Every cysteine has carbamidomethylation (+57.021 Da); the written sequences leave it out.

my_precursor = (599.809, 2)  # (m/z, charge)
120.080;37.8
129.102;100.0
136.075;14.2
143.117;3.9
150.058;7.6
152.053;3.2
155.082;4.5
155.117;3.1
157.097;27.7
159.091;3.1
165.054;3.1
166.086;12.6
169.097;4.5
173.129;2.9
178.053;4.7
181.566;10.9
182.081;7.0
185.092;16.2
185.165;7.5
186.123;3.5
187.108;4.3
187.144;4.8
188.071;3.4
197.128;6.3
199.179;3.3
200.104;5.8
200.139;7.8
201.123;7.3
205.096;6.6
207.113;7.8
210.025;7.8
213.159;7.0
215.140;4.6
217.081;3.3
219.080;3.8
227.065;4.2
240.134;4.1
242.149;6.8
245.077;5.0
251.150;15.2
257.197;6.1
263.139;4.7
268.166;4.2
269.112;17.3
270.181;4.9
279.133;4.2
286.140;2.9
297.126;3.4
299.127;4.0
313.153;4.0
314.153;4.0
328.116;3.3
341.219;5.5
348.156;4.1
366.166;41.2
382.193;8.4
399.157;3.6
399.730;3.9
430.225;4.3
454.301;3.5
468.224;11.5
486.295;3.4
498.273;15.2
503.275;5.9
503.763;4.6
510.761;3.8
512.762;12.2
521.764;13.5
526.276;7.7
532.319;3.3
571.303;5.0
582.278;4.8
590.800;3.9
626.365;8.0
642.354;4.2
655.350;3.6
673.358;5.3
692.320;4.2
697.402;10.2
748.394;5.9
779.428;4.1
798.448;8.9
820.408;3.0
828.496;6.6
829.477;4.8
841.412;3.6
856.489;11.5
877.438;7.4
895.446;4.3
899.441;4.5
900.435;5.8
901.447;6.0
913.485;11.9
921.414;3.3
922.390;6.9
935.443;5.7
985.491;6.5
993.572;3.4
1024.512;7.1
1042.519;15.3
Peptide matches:
1. GVEDTAKKGFF, confident
Mods: none; Explained intensity: 37%; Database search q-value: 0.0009; From protein: Vacuolar protein sorting-associated protein 52 homolog (VPS52, Q8N1B4); Position in protein: 323-333; Taxon: Homo sapiens; Observed mass: 1197.603 Da; Specificity: one end was not made by the enzyme; Order not shown by the fragments: K8-G9
Assignments:
- 166.09: y1
- 313.15: y2
- 498.27: y4
- 626.37: y5
- 697.40: y6
- 798.45: y7
- 399.73: y7^2
- 913.49: y8
- 1042.52: y9
- 521.76: y9^2
- 571.30: y10^2
- 157.10: b2
- 286.14: b3
- 1024.51: y9-H2O
- 512.76: y9-H2O^2
- 129.10: a2
- 590.80: p-H2O^2
- 120.08: immonium F

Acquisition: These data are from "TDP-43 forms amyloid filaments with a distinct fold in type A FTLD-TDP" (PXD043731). The sample under study is from Homo sapiens. The digestion used chymotrypsin. Acquired on Orbitrap Eclipse with HCD.